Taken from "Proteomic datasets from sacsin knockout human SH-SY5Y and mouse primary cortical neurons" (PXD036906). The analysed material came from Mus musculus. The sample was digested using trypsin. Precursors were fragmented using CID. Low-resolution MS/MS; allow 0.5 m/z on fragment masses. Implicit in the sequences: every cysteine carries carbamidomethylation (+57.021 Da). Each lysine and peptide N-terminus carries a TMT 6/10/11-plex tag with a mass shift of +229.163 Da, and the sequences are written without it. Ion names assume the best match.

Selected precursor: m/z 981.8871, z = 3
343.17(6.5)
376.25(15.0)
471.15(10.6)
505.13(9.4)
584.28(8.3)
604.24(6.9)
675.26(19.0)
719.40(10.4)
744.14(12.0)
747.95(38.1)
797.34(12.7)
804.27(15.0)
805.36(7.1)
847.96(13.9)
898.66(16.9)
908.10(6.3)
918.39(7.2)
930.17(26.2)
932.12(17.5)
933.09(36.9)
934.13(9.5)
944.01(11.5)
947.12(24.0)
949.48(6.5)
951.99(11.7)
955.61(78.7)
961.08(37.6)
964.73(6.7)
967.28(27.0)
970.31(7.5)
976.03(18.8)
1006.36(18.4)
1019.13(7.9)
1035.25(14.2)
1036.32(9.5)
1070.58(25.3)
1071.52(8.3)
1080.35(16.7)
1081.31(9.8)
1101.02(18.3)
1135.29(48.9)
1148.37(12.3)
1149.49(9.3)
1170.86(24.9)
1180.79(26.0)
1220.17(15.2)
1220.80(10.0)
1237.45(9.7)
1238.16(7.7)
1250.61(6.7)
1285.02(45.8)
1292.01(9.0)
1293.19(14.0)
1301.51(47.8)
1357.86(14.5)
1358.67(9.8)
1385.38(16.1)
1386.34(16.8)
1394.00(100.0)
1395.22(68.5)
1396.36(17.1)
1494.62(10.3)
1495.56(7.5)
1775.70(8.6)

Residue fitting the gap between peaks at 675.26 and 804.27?
The interval measures 129.01 and matches glutamate (E), residue mass 129.04.

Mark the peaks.
343.17 is b1 | 376.25 is y1 | 471.15 is b2 | 505.13 is y2 | 584.28 is b3 | 604.24 is y3 | 675.26 is y4 | 719.40 is y8(2+) | 744.14 is b4 | 747.95 is y9(2+) | 797.34 is y10(2+) | 804.27 is y5 | 805.36 is y5 M+1 | 847.96 is y11(2+) | 898.66 is y12(2+) | 976.03 is p-H2O(3+) | 1006.36 is b13(2+) | 1019.13 is y14(2+) | 1035.25 is b6 | 1036.32 is b6 M+1 | 1070.58 is b14(2+) | 1080.35 is y7 | 1081.31 is y7 M+1 | 1101.02 is y15(2+) | 1135.29 is b15(2+) | 1148.37 is b7 | 1149.49 is b7 M+1 | 1170.86 is b16(2+) | 1180.79 is y16(2+) | 1220.17 is b17(2+) | 1237.45 is y17(2+) | 1285.02 is b18(2+) | 1292.01 is y18-H2O(2+) | 1301.51 is y18(2+) | 1494.62 is y9 | 1495.56 is y9 M+1

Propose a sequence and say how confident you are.
LQLCYQLTTVGKFEEAVEK
Certainty: very high
Also possible: -

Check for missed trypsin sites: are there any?
1 left uncut: after K12.

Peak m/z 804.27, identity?
The signal at m/z 804.27 is annotated y5: the last 5 residues (EAVEK), charge 1+.

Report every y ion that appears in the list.
y1, y2, y3, y4, y5, y7, y8, y9, y10, y11, y12, y14, y15, y16, y17 and y18.